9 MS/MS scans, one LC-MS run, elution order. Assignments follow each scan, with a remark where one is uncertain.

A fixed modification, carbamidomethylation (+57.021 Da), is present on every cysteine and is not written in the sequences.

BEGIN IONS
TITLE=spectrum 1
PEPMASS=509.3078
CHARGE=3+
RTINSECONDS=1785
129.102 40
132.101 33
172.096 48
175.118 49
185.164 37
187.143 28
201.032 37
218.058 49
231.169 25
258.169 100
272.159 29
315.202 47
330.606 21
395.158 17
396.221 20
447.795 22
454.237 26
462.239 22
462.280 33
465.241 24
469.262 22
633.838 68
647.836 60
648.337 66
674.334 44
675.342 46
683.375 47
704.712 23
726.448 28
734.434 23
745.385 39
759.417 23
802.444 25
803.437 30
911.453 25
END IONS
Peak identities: nothing assigned
Leading candidate: none found

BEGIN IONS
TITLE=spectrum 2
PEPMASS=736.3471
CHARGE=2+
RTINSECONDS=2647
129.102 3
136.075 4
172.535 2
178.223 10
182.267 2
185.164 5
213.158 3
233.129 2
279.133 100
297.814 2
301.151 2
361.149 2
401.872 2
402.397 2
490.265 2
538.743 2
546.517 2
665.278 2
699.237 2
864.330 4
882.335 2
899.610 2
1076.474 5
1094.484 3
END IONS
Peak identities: nothing assigned
Leading candidate: not identified

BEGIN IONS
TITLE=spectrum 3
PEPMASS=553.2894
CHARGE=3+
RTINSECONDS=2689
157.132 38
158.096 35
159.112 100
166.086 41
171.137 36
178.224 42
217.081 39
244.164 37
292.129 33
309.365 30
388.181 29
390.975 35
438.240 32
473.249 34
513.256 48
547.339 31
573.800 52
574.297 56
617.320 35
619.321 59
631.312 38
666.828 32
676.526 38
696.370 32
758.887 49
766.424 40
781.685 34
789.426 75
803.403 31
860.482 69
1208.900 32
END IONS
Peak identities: nothing assigned
Leading candidate: not identified

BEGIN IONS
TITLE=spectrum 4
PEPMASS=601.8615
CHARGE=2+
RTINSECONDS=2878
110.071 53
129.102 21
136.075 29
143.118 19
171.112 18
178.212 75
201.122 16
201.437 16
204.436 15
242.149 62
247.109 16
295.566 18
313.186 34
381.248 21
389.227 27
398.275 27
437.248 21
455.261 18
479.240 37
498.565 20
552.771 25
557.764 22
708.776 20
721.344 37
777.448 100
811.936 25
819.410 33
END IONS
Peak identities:
y7 777.448
b3 242.149
b4 313.186
imm. Y 136.075
y7²⁺ 389.227
y1-H2O 129.102
internal ALPV 381.248
a2 143.118
b2 171.112
Leading candidate: GLAALPVTYIGK (moderate, 75%)

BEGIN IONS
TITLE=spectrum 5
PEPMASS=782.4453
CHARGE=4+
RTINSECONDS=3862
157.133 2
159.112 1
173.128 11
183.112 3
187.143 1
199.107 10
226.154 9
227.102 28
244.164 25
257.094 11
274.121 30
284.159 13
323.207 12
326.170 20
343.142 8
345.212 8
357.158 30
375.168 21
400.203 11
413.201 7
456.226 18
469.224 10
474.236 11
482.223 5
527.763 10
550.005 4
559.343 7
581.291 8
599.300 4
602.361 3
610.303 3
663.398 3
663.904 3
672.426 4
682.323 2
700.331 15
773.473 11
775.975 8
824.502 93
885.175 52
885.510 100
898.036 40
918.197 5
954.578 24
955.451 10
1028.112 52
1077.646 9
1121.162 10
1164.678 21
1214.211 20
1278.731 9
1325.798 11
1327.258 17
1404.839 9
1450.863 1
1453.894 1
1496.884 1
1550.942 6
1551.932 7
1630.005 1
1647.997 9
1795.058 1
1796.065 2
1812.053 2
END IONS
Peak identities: nothing assigned
Leading candidate: no peptide assigned

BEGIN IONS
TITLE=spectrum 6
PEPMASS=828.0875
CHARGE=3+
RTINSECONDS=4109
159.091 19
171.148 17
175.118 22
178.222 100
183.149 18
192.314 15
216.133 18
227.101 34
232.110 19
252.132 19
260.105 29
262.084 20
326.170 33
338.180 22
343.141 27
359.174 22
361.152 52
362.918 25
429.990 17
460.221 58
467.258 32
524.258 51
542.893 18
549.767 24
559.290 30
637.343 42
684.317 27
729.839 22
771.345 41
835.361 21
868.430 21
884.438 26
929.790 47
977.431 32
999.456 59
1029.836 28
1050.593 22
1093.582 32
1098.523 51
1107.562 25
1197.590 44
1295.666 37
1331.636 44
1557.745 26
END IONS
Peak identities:
y3 524.258
y4 637.343
y10 1295.666
b8 977.431
y8 1093.582
y1 175.118
y2 338.180
b6 835.361
imm. W 159.091
Leading candidate: WQDELYAAPITTNTQLLWYR (high, 90%)
Calculated monoisotopic mass: 2481.2329 Da

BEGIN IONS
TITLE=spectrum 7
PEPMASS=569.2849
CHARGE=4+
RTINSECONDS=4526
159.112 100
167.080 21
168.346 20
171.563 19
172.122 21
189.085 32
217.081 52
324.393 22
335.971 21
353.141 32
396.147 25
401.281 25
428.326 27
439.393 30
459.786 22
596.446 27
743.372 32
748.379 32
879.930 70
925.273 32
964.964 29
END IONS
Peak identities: nothing assigned
Leading candidate: unknown

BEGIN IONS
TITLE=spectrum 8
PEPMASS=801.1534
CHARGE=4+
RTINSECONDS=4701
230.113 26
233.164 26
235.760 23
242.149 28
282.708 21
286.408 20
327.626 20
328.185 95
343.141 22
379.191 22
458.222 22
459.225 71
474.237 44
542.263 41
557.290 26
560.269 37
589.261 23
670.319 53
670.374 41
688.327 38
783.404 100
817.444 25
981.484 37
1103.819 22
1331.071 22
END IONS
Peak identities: nothing assigned
Leading candidate: no confident match

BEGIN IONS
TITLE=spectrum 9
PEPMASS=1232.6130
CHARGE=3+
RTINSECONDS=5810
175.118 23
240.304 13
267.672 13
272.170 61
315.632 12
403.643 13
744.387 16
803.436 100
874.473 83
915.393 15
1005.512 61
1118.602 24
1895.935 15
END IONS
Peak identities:
y7 803.436
y8 874.473
y9 1005.512
y2 272.170
y10 1118.602
y1 175.118
b7 744.387
Leading candidate: GLEPLAYFVDAETAAVDYVNGPDGLLMAPTYAVPR (low, 60%)

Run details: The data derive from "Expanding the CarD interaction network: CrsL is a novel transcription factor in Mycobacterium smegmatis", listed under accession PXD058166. Species of origin: Mycolicibacterium smegmatis. The sample: material: cells; genotype: ApeB-FLAG; treatment: anhydrotetracycline induction; dose: 10 ng/mL anhydrotetracycline; time: stationary phase (24 h); medium: Middlebrook 7H9 with 0.2% glycerol and 0.05% Tween 80; extract: anti-FLAG immunoprecipitation eluate. Proteins were subjected to digestion with trypsin. Note that the data were acquired on Orbitrap Fusion Lumos with HCD fragmentation.